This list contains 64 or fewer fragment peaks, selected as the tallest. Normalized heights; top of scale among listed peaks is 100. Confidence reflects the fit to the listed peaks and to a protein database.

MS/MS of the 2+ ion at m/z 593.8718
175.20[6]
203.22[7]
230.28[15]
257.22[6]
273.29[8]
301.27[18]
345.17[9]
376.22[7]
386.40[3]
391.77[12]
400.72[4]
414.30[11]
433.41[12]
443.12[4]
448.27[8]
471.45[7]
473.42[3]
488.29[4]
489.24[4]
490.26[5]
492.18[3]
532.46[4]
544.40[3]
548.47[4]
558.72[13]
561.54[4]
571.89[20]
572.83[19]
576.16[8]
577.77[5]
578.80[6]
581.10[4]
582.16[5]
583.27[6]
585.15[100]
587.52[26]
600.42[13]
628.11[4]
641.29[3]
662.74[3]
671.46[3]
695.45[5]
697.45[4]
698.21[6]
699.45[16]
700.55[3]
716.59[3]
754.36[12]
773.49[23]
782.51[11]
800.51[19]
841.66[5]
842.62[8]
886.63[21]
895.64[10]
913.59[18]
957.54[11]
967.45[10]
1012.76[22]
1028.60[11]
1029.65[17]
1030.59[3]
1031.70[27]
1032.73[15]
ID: (+229.16)-ALGEVTIVR
Reliability: confident
Close rivals: none found
Elemental formula: C50[13C]4H96N13[15N]O15 | Calculated mass: 1185.7284 Da | Precursor mass error: +0.5 ppm | Backbone bonds with an ion: 8 of 8 | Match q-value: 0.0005 | From protein: Delta-1-pyrroline-5-carboxylate dehydrogenase 12A1 (PAPYR_7217, A0ABQ8UDH5) | Taxon: Paratrimastix pyriformis | Stretches of unproven order: none
What each peak is: {"y1": 175.20, "y4": 488.29, "y5": 587.52, "y6": 716.59, "y7": 773.49, "y8": 886.63, "b1": 301.27, "b2": 414.30, "b3": 471.45, "b4": 600.42, "b5": 699.45, "b6": 800.51, "b7": 913.59, "b8": 1012.76, "y2-NH3": 257.22, "b6-H2O": 782.51, "b7-H2O": 895.64, "a1": 273.29, "a2": 386.40, "a5": 671.46, "precursor-H2O^2": 585.15, "b5 M+1": 700.55}

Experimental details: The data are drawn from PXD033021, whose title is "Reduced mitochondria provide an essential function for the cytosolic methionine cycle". The sample under study is from Paratrimastix pyriformis. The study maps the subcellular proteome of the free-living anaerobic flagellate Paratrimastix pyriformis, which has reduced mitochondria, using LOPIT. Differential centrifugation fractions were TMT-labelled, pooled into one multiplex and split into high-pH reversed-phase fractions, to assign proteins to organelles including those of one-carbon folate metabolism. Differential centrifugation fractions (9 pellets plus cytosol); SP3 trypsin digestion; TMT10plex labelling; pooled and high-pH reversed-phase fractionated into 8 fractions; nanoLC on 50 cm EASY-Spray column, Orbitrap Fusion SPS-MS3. The sample: material: cells; tmt channels: differential centrifugation subcellular fractions (LOPIT). The proteins had been digested by trypsin. Acquired on Orbitrap Fusion with CID. Fragment masses are of low resolution, good to about 0.5 m/z.